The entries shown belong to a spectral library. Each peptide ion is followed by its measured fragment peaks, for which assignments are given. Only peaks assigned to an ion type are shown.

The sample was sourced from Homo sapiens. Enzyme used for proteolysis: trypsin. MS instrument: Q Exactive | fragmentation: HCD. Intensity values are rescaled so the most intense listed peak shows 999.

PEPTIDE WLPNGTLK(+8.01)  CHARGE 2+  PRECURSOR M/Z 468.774
137.117 (42) (y1-H2O)
155.127 (86) (y1)
159.092 (285) (Imm-W)
212.104 (54) (int PN)
268.212 (47) (y2)
269.125 (80) (int PNG)
272.176 (673) (a2)
300.173 (83) (b2)
319.192 (133) (y6++)
370.172 (109) (int PNGT)
426.282 (71) (y4)
540.323 (87) (y5)
619.364 (93) (y6-H2O)
620.352 (49) (y6-NH3)
637.378 (999) (y6)
750.457 (125) (y7)
Assignment confidence: 99%

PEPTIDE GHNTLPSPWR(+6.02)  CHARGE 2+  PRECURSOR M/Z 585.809
110.072 (159) (Imm-H)
167.093 (324) (a2)
177.077 (24) (b2-H2O)
181.139 (118) (y1)
195.088 (999) (b2)
252.110 (31) (int HN)
284.140 (43) (int PW)
291.120 (116) (b3-H2O)
292.105 (35) (b3-NH3)
309.130 (158) (b3)
382.183 (22) (a4)
392.168 (129) (b4-H2O)
410.179 (194) (b4)
447.245 (101) (y3-NH3)
464.271 (74) (y3)
495.265 (60) (a5)
505.256 (100) (b5-H2O)
523.264 (87) (b5)
548.290 (25) (y9-H2O++)
551.302 (47) (y4)
557.305 (45) (y9++)
576.807 (51) (precursor-H2O++)
577.295 (50) (precursor-NH3++)
630.346 (52) (y5-H2O)
631.330 (77) (y5-NH3)
648.356 (953) (y5)
761.442 (208) (y6)
844.481 (23) (y7-H2O)
862.489 (322) (y7)
958.513 (57) (y8-H2O)
976.532 (715) (y8)
Assignment confidence: 99%

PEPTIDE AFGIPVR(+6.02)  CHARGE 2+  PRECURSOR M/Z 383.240
120.081 (981) (Imm-F)
169.134 (70) (int PV-CO)
181.140 (248) (y1)
191.118 (605) (a2)
197.130 (51) (int PV)
205.098 (28) (int FG)
219.113 (155) (b2)
276.135 (170) (b3)
360.233 (233) (y3-NH3)
377.261 (535) (y3)
490.349 (53) (y4)
547.367 (999) (y5)
694.432 (56) (y6)
Assignment confidence: 99%